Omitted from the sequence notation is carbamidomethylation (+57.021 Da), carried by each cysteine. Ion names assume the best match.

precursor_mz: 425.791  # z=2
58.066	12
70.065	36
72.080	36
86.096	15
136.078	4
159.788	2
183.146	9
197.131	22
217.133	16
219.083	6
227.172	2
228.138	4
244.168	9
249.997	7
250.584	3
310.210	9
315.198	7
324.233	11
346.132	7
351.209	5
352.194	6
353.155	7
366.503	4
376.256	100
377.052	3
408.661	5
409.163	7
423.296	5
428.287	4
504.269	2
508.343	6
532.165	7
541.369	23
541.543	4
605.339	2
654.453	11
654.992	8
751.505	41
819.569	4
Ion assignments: y2 +PK at 244.168; y3 +A at 315.198; y4 +I at 428.287; y5 +I at 541.369; y6 +L at 654.453; y7 +P at 751.505; y7²⁺ at 376.256; b2 +VP at 197.131; b3 +L at 310.210; b4 +I at 423.296; int(LI) at 227.172; P immonium at 70.065; V immonium at 72.080; L/I immonium at 86.096
Match: VPLIIAPK [99%]
Formula: C42H75N9O9
Theoretical neutral mass: 849.5688 Da
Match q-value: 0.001
Protein match: Cilia and flagella associated protein 70 (CFAP70, F6S9Q6)
Taxon: Equus caballus

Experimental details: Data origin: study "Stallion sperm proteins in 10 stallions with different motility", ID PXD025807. Sample species: Equus caballus. Experimental condition: material: spermatozoa; method: reversed-phase UHPLC, positive ESI, Q-TOF, auto MS/MS, label-free. Protein digestion was performed with trypsin. Fragmentation used: CID.